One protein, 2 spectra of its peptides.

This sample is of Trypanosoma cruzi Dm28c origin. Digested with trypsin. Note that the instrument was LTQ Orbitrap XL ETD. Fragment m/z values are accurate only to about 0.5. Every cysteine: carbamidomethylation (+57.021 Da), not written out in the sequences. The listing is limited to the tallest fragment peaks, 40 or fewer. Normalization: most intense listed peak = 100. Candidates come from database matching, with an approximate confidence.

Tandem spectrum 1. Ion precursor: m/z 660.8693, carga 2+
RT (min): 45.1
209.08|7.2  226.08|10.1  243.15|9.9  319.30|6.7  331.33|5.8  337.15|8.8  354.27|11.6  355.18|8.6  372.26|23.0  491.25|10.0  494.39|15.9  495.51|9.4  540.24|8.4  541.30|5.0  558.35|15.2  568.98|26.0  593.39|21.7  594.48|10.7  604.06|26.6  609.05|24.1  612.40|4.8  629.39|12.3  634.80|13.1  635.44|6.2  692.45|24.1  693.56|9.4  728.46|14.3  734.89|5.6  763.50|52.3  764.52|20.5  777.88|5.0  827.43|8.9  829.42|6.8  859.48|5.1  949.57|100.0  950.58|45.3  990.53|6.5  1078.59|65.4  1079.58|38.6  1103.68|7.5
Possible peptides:
  NKEWAVVYIAK 99%
Peak annotations: y3 (331.33), y4 (494.39), y5 (593.39), y6 (692.45), y7 (763.50), y8 (949.57), y9 (1078.59), y10^2 (604.06), b2 (243.15), b3 (372.26), b4 (558.35), b5 (629.39), b6 (728.46), b7 (827.43), b8 (990.53), b9 (1103.68), b2-17 (226.08), b3-18 (354.27), b4-18 (540.24), b5-17 (612.40), y5 isotope (594.48), y6 isotope (693.56), y7 isotope (764.52), y8 isotope (950.58), y9 isotope (1079.58)

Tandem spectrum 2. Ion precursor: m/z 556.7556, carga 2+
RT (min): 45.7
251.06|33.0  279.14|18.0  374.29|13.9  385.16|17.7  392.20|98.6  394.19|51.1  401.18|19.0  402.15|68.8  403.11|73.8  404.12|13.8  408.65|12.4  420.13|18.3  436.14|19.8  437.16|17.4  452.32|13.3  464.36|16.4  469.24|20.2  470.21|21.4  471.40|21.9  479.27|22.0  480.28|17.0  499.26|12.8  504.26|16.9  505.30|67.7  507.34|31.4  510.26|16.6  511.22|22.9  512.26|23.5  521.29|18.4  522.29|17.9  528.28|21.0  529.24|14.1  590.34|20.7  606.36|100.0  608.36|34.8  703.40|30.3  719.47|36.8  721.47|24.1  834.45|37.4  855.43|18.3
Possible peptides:
  DYDLTLGCR 99%
Peak annotations: y3 (392.20), y4 (505.30), y5 (606.36), y6 (719.47), y7 (834.45), y8^2 (499.26), b2 (279.14), b3 (394.19), b4 (507.34), b5 (608.36), b6 (721.47), y3-18 (374.29), b5-18 (590.34), b6-18 (703.40), a2 (251.06), a4 (479.27)

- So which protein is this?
  Uncharacterized protein (TCDM_06028, V5BCY2).

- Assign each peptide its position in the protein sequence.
  DYDLTLGCR (106-114), NKEWAVVYIAK (186-196).

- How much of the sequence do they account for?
  20 of 520 residues, which is 4%.